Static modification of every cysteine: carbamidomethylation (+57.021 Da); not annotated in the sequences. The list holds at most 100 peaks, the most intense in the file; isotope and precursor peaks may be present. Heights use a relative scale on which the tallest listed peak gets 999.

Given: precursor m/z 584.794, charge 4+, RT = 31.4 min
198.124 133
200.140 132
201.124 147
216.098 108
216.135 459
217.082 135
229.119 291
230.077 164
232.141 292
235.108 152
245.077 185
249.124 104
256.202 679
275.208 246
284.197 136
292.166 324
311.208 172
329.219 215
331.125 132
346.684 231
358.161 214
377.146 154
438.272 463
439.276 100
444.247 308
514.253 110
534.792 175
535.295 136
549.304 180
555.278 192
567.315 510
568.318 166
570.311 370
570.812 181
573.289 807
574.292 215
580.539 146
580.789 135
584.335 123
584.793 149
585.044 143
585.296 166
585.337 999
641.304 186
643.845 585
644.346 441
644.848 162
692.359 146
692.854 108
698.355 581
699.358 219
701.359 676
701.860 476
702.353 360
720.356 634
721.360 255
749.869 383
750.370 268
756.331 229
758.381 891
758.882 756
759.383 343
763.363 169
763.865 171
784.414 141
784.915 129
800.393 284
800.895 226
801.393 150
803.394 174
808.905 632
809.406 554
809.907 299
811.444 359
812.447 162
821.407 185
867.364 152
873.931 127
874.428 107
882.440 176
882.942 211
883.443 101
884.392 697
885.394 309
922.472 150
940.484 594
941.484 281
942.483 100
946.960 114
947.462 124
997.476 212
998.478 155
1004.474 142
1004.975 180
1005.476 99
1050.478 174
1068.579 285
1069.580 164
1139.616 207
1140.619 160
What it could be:
* SKLDEFTNDFAKELMEYKK - confident
PTMs: none; Formula: C105H162N24O34S; Bonds covered: 16 of 18; Protein: E3 ubiquitin-protein ligase RBBP6 (RBBP6, Q7Z6E9); Protein positions: 656-674; Organism: Homo sapiens; Precursor neutral mass: 2335.147 Da
Explained peaks:
| m/z | ion |
|---|---|
| 198.124 | b_2-H2O |
| 200.140 | internal-AK |
| 201.124 | internal-LD-CO |
| 216.098 | internal-TN |
| 216.135 | b_2 |
| 217.082 | internal-DE-CO |
| 229.119 | internal-LD |
| 230.077 | internal-ND |
| 245.077 | internal-DE |
| 249.124 | internal-FT |
| 275.208 | y_2 |
| 292.166 | internal-YK |
| 311.208 | b_3-H2O |
| 329.219 | b_3 |
| 331.125 | internal-TND |
| 358.161 | internal-LDE |
| 377.146 | internal-NDF |
| 438.272 | y_3 |
| 439.276 | y_3 iso1 |
| 444.247 | b_4 |
| 534.792 | y_8 2+ |
| 535.295 | y_8 2+ iso1 |
| 549.304 | y_4-H2O |
| 555.278 | b_5-H2O |
| 567.315 | y_4 |
| 568.318 | y_4 iso1 |
| 570.311 | y_9 2+ |
| 570.812 | y_9 2+ iso1 |
| 573.289 | b_5 |
| 574.292 | b_5 iso1 |
| 580.539 | p-NH3 4+ |
| 580.789 | p-NH3 4+ iso1 |
| 584.793 | p 4+ |
| 585.044 | p 4+ iso1 |
| 585.296 | p 4+ iso2 |
| 643.845 | y_10 2+ |
| 644.346 | y_10 2+ iso1 |
| 644.848 | y_10 2+ iso2 |
| 692.359 | y_11-H2O 2+ |
| 698.355 | y_5 |
| 699.358 | y_5 iso1 |
| 701.359 | y_11 2+ |
| 701.860 | y_11 2+ iso1 |
| 720.356 | b_6 |
| 721.360 | b_6 iso1 |
| 749.869 | y_12-NH3 2+ |
| 750.370 | y_12-NH3 2+ iso1 |
| 758.381 | y_12 2+ |
| 758.882 | y_12 2+ iso1 |
| 759.383 | y_12 2+ iso2 |
| 763.363 | b_13 2+ |
| 763.865 | b_13 2+ iso1 |
| 800.393 | y_13-NH3 2+ |
| 800.895 | y_13-NH3 2+ iso1 |
| 801.393 | y_13-NH3 2+ iso2 |
| 803.394 | b_7-H2O |
| 808.905 | y_13 2+ |
| 809.406 | y_13 2+ iso1 |
| 809.907 | y_13 2+ iso2 |
| 811.444 | y_6 |
| 812.447 | y_6 iso1 |
| 821.407 | b_7 |
| 873.931 | y_14-NH3 2+ |
| 874.428 | y_14-NH3 2+ iso1 |
| 882.440 | y_14 2+ |
| 882.942 | y_14 2+ iso1 |
| 883.443 | y_14 2+ iso2 |
| 922.472 | y_7-H2O |
| 940.484 | y_7 |
| 941.484 | y_7 iso1 |
| 942.483 | y_7 iso2 |
| 946.960 | y_15 2+ |
| 947.462 | y_15 2+ iso1 |
| 1004.474 | y_16 2+ |
| 1004.975 | y_16 2+ iso1 |
| 1005.476 | y_16 2+ iso2 |
| 1050.478 | b_9 |
| 1068.579 | y_8 |
| 1069.580 | y_8 iso1 |
| 1139.616 | y_9 |
| 1140.619 | y_9 iso1 |

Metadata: Sample origin: Homo sapiens. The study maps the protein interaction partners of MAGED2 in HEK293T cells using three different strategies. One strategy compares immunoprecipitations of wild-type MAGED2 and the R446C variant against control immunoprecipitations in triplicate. Conditions of this sample: strain: HEK293T; material: cells; treatment: MAGED2 R446C bait; genotype: MAGED2 R446C. Protease for the digest: trypsin. Which fragmentation method? HCD.